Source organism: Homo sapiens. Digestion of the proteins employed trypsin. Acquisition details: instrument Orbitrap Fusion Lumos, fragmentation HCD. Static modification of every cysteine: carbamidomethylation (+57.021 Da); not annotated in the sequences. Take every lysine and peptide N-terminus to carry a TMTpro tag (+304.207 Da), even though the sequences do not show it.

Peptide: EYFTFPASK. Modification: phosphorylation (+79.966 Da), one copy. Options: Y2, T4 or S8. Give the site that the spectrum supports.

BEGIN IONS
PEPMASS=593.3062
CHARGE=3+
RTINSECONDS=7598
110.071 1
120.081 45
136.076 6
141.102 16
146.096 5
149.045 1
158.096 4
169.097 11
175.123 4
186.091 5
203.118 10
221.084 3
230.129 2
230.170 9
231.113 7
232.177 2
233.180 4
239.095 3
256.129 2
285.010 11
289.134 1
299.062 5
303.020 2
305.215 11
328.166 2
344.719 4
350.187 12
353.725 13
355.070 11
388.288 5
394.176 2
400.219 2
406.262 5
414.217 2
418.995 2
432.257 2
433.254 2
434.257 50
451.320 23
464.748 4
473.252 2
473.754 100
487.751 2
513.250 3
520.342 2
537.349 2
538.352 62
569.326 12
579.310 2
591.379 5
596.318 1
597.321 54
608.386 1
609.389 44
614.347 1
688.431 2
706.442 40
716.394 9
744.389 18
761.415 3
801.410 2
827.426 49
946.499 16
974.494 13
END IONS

The modified residue is T4: EYFT[Phospho]FPASK. Looking at b2 at 597.321 and b3 at 744.389, the match is with T4, not with Y2. Checked against y2 at 538.352, y3 at 609.389 and y4 at 706.442: T4 fits, no fit for S8.

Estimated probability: 99%
Peak assignments: 120.081 [immonium F]; 136.076 [immonium Y]; 141.102 [internal PA-CO]; 169.097 [internal PA]; 256.129 [internal PAS]; 305.215 [tag ion]; 344.719 [y4-H2O^2+]; 353.725 [y4^2+]; 406.262 [a1]; 434.257 [b1]; 451.320 [y1]; 520.342 [y2-H2O]; 538.352 [y2]; 569.326 [a2]; 579.310 [b2-H2O]; 591.379 [y3-H2O]; 597.321 [b2]; 609.389 [y3]; 688.431 [y4-H2O]; 706.442 [y4]; 716.394 [a3]; 744.389 [b3]; 827.426 [b4-H3PO4]; 974.494 [b5-H3PO4]